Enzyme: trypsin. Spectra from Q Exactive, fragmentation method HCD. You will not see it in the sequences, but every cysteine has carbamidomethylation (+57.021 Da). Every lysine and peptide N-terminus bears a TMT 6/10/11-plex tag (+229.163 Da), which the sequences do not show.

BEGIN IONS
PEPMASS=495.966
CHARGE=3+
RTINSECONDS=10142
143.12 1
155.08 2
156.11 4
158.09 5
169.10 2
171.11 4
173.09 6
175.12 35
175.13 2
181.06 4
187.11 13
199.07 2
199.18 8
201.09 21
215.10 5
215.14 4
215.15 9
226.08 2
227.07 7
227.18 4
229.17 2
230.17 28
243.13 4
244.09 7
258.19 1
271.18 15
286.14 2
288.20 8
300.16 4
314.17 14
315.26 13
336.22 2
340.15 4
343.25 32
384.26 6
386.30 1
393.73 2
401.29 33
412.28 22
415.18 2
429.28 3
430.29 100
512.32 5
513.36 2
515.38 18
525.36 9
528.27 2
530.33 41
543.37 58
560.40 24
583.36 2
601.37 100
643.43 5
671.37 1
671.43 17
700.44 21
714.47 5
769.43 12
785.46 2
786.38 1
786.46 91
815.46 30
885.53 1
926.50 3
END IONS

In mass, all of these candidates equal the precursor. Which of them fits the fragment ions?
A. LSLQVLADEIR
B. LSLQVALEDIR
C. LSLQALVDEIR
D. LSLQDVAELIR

Answer: D (LSLQDVAELIR). Matched b and y ions by option: 7 for A, 7 for B, 7 for C and 13 for D.

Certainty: 0.99
Assignments: 143.12: int(VA-CO); 158.09: y1-NH3; 171.11: int(VA); 173.09: int(AE-CO); 175.12: y1; 187.11: int(DV-CO); 199.18: int(LI-CO); 201.09: int(AE); 215.10: int(DV); 215.14: int(EL-CO); 227.18: int(LI); 230.17: whole tag; 243.13: int(EL); 244.09: int(QD); 271.18: y2-NH3; 286.14: int(DVA); 288.20: y2; 300.16: int(VAE); 314.17: int(AEL); 315.26: a1; 343.25: b1; 384.26: y3-NH3; 401.29: y3; 412.28: b2-H2O; 415.18: int(DVAE); 430.29: b2; 512.32: y4-H2O; 515.38: a3; 525.36: b3-H2O; 530.33: y4; 543.37: b3; 583.36: y5-H2O; 601.37: y5; 643.43: a4; 671.43: b4; 700.44: y6; 769.43: b5-NH3; 786.46: b5; 815.46: y7; 885.53: b6; 926.50: y8-NH3